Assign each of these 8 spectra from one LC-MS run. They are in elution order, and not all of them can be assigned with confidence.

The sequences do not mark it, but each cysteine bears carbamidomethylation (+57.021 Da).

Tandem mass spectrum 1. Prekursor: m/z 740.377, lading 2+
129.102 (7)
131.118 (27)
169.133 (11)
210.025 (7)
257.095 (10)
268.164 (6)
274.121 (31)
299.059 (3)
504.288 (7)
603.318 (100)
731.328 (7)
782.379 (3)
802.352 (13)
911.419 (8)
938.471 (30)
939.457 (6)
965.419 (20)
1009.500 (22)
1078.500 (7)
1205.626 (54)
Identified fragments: {"int(PVA)": 268.16, "b2": 274.12, "y5": 504.29, "y12^2+": 603.32, "y7": 782.38, "y9": 938.47, "y10": 1009.50, "y12": 1205.63}
Plausible peptides:
1) LCPVAGVYDKGGSR at M+1, probability 90%
Observed mass: 1478.739 Da (M+1 peak)

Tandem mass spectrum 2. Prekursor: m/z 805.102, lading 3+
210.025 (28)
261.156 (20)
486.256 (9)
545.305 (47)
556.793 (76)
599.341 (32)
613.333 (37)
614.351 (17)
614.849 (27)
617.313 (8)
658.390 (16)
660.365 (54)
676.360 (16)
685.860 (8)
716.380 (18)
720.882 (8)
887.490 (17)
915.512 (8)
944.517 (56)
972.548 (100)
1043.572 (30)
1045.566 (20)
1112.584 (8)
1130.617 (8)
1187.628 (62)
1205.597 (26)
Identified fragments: {"y3": 261.16, "y7": 545.31, "b12^2+": 556.79, "b13^2+": 613.33, "y8": 658.39, "b15-H2O^2+": 676.36, "b16^2+": 720.88, "y12": 972.55, "y13": 1043.57, "b12": 1112.58, "y14": 1130.62, "y15": 1187.63}
Plausible peptides:
1) KGNRTEAAIGGGLGSAGGSLLGGAVGGK at M+1, probability 90%
Observed mass: 2412.284 Da (M+1 peak)

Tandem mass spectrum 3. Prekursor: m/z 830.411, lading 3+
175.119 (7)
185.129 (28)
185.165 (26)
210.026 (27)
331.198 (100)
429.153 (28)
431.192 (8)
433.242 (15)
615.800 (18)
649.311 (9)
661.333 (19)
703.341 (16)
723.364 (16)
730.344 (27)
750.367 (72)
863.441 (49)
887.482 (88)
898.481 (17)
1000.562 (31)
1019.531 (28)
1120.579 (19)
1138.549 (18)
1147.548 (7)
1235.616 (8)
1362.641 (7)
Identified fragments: {"y4": 433.24, "y6": 649.31, "y8": 863.44, "y10": 1019.53, "y11": 1120.58, "y12": 1235.62}
Plausible peptides:
1) YNESSTLSGTVLDTGVITTDGTQK at M+2, probability 90%
Observed mass: 2488.211 Da (M+2 peak)

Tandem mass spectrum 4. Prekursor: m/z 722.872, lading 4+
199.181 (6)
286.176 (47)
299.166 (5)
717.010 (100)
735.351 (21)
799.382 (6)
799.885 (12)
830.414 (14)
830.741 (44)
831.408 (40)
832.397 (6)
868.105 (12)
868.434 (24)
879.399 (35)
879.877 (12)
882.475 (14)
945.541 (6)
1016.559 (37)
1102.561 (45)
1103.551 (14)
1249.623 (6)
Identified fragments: {"b3": 286.18, "y20^3+": 735.35, "y23^3+": 830.41, "y23^3+ iso1": 830.74, "y24^3+": 868.11, "y24^3+ iso1": 868.43, "y8": 882.48, "y10": 1102.56, "y11": 1249.62}
Plausible peptides:
1) TAILGIDGKGEYATTFFGYGENGKIHK at M+1, probability 60%
2) something unlisted, probability 40%
Observed mass: 2887.459 Da (M+1 peak)

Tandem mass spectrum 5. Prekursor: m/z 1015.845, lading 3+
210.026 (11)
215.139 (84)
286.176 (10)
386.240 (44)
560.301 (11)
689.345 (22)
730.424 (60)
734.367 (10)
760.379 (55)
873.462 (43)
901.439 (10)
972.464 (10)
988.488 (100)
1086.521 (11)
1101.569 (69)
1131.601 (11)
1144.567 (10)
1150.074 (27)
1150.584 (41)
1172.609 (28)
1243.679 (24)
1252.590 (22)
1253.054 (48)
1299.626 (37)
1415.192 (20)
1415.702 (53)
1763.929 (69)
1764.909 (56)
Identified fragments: {"b2": 215.14, "b3": 286.18, "y4": 386.24, "y6": 560.30, "y7": 689.35, "y8": 760.38, "y9": 873.46, "b17^2+": 901.44, "b19^2+": 972.46, "y10": 988.49, "b21^2+": 1086.52, "y11": 1101.57, "y22^2+": 1144.57, "y12": 1172.61, "y28^2+": 1415.70}
Plausible peptides:
1) TLATDAALYHKISADN(deam)DAALDLAESSPAAK at M+1, probability 55%
2) TLATDAALYHKISADNDAALDLAESSPAAK at M+2, probability 35%
Deamidation and a 13C precursor both add about 1 Da.
Observed mass: 3044.513 Da (M+1 peak)

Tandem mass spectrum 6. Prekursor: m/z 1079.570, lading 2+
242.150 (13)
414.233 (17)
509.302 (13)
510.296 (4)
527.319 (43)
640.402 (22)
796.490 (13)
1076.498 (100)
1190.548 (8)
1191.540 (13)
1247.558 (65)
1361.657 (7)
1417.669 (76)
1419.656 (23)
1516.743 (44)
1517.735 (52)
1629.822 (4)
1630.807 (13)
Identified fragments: {"int(IQ)": 242.15, "b4": 414.23, "b5-H2O": 509.30, "b5-NH3": 510.30, "b5": 527.32, "b6": 640.40, "b8": 796.49, "y9": 1076.50, "y10": 1190.55, "y11": 1247.56, "y13": 1417.67, "y14": 1516.74, "y14 iso1": 1517.74, "y15": 1629.82}
Plausible peptides:
1) TAIQLIVGLGNPGPEYEQTR at M+2, probability 90%
Observed mass: 2157.125 Da (M+2 peak)

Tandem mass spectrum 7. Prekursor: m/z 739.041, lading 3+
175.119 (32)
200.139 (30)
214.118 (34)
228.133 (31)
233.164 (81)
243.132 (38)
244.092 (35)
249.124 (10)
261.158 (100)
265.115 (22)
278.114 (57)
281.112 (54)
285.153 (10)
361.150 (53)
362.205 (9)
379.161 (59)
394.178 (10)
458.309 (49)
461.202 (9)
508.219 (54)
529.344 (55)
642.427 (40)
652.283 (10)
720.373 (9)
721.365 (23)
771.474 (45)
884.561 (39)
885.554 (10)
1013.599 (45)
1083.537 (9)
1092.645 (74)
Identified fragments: {"y1": 175.12, "y4": 458.31, "y5": 529.34, "y6": 642.43, "y7": 771.47, "y8": 884.56, "y9": 1013.60}
Plausible peptides:
1) QNQDASDNAGSLELEIAALVR at M+1, probability 85%
2) something unlisted, probability 15%
Observed mass: 2214.101 Da (M+1 peak)

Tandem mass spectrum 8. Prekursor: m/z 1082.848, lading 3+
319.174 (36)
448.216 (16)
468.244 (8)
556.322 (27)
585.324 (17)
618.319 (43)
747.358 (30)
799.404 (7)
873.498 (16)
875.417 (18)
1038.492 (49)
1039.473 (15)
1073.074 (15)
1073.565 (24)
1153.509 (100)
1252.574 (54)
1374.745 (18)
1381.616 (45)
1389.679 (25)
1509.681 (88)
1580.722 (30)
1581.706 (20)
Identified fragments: {"y3": 319.17, "y4": 448.22, "b5-H2O": 468.24, "b6": 585.32, "y6": 618.32, "y7": 747.36, "b8": 799.40, "y8": 875.42, "y9": 1038.49, "y10": 1153.51, "y11": 1252.57, "y12": 1381.62, "b13": 1389.68, "y14": 1509.68, "y15": 1580.72}
Plausible peptides:
1) EGVSLVVDPMSFQYLAGAEVDYQEGLEGSR at M+1, probability 90%
Observed mass: 3245.522 Da (M+1 peak)

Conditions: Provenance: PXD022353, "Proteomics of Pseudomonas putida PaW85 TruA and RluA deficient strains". Sampled organism(s): Pseudomonas putida KT2440. Sample details: strain: PaW85 (KT2440 isogenic); material: whole cells; genotype: truA deletion; medium: M9 glucose + casamino acids; time: mid-log phase. The proteins had been digested by trypsin. These spectra were measured on LTQ Orbitrap XL.